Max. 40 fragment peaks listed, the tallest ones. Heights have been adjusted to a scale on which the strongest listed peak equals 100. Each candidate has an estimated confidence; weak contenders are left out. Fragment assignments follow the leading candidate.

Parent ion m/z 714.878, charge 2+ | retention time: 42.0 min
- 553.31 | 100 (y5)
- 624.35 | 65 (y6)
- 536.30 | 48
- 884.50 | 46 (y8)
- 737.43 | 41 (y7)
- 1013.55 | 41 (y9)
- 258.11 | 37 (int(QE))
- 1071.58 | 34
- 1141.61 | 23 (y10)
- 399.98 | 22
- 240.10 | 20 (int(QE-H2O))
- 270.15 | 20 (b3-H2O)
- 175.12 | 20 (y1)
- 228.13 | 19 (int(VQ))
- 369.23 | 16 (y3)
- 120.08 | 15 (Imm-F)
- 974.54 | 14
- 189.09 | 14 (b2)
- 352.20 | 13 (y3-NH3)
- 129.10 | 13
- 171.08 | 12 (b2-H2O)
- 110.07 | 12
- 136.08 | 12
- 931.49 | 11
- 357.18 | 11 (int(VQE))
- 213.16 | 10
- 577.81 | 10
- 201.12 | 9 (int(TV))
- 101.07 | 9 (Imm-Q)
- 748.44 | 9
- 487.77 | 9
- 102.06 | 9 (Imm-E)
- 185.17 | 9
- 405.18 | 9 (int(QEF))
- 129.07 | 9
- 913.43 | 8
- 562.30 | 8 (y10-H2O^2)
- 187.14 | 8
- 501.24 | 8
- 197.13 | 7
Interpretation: STVQEFLAPSPPR [confident]
PTMs: none
Calculated mass: 1427.7409 Da
Intensity explained: 69%
Cleavages seen: 9 of 12
Organism: Gibberella zeae

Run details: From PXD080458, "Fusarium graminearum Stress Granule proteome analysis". This sample is of Fusarium graminearum origin. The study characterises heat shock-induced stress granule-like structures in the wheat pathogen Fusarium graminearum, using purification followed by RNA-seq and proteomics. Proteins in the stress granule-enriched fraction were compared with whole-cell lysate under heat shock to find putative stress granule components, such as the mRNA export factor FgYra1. Experimental condition: extract: stress granule-enriched fraction. Digestion of the proteins employed trypsin. The measurements were made on Q Exactive.